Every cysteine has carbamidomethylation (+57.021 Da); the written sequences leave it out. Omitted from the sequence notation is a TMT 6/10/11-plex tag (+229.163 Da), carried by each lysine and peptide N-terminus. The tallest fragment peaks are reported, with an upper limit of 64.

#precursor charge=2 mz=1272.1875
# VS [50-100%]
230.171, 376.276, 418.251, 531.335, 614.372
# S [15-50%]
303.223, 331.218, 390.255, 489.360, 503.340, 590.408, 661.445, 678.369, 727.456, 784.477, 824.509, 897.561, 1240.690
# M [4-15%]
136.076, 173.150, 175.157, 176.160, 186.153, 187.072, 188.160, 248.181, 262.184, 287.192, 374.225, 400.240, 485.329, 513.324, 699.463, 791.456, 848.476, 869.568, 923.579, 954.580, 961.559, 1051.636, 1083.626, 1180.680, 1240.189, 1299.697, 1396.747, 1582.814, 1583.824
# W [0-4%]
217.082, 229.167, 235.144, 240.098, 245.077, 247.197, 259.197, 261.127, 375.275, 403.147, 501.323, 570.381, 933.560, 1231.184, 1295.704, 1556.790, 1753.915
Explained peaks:
y(1) +K 376.276
y(2) +L 489.360
y(3) +T 590.408
y(4) +A 661.445
y(5) +Y 824.509
y(6) +V 923.579
y(7) +Q 1051.636
y(8) +E 1180.680
y(9) +D 1295.704
y(10) +T 1396.747
y(12) +GE 1582.814
b(1) +T 331.218
b(2) +S 418.251
b(3) +I 531.335
b(4) +M[Oxidation] 678.369
b(5) +L 791.456
b(6) +G 848.476
b(7) +L 961.559
b(2)-H2O 400.240
b(3)-H2O 513.324
b(4)-CH4SO 614.372
b(5)-CH4SO 727.456
b(6)-CH4SO 784.477
b(7)-CH4SO 897.561
b(8)-CH4SO 954.580
b(9)-CH4SO 1083.626
b(11)-CH4SO 1299.697
a(1) 303.223
a(2) 390.255
a(3) 503.340
a(7) 933.560
p-CH4SO^2 1240.189
internal GE 187.072
internal TD 217.082
internal DE 245.077
internal IM[Oxidation] 261.127
internal GETD 403.147
immonium Y 136.076
whole tag 230.171
y(12) isotope 1583.824
Potential peptides:
1. TSIM[Oxidation]LGLGETDEQVYATLK, 99%
Formula: C106[13C]8H189N23[15N]2O37S | Theoretical neutral mass: 2542.3606 Da | Protein's organism: Mus musculus | Order not shown by the fragments: G8-E9

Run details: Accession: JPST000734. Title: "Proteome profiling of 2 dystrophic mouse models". The sample originates from Mus musculus. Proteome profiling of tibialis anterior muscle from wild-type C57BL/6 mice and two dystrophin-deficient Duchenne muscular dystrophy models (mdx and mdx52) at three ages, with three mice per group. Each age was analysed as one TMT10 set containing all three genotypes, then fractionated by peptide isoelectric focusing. Experimental condition: strain: C57BL/6 background; material: tibialis anterior muscle; health: mixed: healthy and Duchenne muscular dystrophy models; multiplexed genotypes: wild type, mdx, mdx52 (3 mice each); fraction: IEF fraction 28. Enzyme: trypsin. Precursors were fragmented using HCD; instrument: Q Exactive.